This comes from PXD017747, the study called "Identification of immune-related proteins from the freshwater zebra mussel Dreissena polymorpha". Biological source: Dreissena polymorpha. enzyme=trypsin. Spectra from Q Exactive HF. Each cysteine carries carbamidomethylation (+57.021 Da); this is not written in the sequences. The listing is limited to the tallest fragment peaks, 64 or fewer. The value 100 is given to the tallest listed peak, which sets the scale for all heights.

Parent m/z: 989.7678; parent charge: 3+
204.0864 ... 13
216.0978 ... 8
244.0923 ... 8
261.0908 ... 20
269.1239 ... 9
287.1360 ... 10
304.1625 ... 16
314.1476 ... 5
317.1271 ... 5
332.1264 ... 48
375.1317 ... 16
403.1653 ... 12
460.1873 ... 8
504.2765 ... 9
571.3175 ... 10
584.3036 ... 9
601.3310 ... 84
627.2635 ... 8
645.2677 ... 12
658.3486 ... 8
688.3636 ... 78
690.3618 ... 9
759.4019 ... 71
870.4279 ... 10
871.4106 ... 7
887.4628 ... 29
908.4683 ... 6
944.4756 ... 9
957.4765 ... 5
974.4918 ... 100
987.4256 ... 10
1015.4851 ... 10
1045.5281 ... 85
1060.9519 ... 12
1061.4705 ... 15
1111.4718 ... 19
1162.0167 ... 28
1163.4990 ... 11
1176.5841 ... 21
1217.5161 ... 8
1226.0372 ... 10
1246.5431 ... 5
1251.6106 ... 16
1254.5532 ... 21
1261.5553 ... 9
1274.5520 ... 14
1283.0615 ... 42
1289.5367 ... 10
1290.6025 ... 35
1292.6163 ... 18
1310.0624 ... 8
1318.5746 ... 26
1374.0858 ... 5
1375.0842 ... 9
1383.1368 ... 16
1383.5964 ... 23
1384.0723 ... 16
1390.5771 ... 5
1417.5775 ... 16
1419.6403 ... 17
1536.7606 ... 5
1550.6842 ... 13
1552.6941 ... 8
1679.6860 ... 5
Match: no confident match